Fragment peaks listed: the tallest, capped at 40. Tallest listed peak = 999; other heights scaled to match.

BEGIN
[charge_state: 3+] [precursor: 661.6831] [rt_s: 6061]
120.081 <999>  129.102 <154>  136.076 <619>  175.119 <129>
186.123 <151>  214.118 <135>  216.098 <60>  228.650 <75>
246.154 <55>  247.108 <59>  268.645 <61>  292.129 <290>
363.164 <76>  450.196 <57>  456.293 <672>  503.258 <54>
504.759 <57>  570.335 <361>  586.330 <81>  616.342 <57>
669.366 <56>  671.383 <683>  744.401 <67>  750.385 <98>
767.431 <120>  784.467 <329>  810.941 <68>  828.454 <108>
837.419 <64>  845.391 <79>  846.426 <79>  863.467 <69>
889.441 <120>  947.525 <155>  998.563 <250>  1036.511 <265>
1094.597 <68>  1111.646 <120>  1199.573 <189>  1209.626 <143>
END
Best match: SGFASPVKDFYLTNPIAR
ID confidence: 99%
Elemental formula: C92H139N23O26; Calculated monoisotopic mass: 1982.0262 Da; Precursor mass error: +0.7 ppm; Share of listed intensity explained: 78%; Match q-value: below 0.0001; Order not shown by the fragments: S1-F3, P6-V7, P15-I16
Fragment matches: 120.08 immonium F, 136.08 immonium Y, 175.12 y1, 216.10 int. TN, 228.65 y4^2, 246.15 y2, 292.13 b3, 363.16 b4, 450.20 b5, 456.29 y4, 570.34 y5, 669.37 y11^2, 671.38 y6, 750.39 int. PVKDFY, 767.43 y13^2, 784.47 y7, 810.94 y14^2, 889.44 b9, 947.53 y8, 1036.51 b10, 1094.60 y9, 1199.57 b11, 1209.63 y10

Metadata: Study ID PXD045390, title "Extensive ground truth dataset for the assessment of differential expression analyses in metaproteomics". Digest: trypsin. Note that the data were acquired on Orbitrap Exploris 480 with HCD fragmentation.